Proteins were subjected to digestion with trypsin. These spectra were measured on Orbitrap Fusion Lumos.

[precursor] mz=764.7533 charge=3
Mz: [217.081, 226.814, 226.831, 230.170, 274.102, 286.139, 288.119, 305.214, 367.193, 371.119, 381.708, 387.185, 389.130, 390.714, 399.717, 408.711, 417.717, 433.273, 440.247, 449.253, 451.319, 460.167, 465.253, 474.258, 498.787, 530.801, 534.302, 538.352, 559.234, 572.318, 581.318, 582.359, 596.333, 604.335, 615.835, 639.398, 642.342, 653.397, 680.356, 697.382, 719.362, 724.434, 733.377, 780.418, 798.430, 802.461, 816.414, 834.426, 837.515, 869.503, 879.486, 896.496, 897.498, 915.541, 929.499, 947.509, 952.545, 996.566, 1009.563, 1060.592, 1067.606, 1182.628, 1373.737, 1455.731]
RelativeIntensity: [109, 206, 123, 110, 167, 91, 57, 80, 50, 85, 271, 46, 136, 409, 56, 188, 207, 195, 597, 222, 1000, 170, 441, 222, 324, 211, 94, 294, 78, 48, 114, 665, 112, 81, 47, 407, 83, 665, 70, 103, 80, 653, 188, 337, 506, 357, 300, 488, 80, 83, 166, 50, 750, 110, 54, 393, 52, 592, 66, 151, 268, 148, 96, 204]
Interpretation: (tmtpro)-QYTTVVADTGDIAAMK(tmtpro) - very high, 99%
Calculated mass: 2291.2328 Da | Precursor error: +2.3 ppm | Share of listed intensity explained: 50% | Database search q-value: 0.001 | Neutral mass: 2291.238 Da | Residues the ladder does not order: none
Peaks accounted for: y_1 at 451.319, y_2 at 582.359, y_3 at 653.397, y_4 at 724.434, y_5 at 837.515, y_6 at 952.545, y_7 at 1009.563, b_1 at 433.273, b_2 at 596.333, b_3 at 697.382, b_4 at 798.430, b_5 at 897.498, b_6 at 996.566, b_7 at 1067.606, b_8 at 1182.628, b_11 at 1455.731, b_3-NH3 at 680.356, b_4-H2O at 780.418, b_5-H2O at 879.486, a_5 at 869.503, int. DT at 217.081, int. DTG at 274.102, int. VAD at 286.139, int. ADT at 288.119, int. VADT at 387.185, int. DTGD at 389.130, cleaved tag at 305.214
Looks chimeric with: (tmtpro)-AGNGETILTSELYTSK(tmtpro) (3+, m/z 764.76): y_2 at 538.352, b_4 at 604.335, y_3 at 639.398, b_5 at 733.377, y_4 at 802.461, b_6 at 834.426, y_5 at 915.541, b_7 at 947.509, b_8 at 1060.592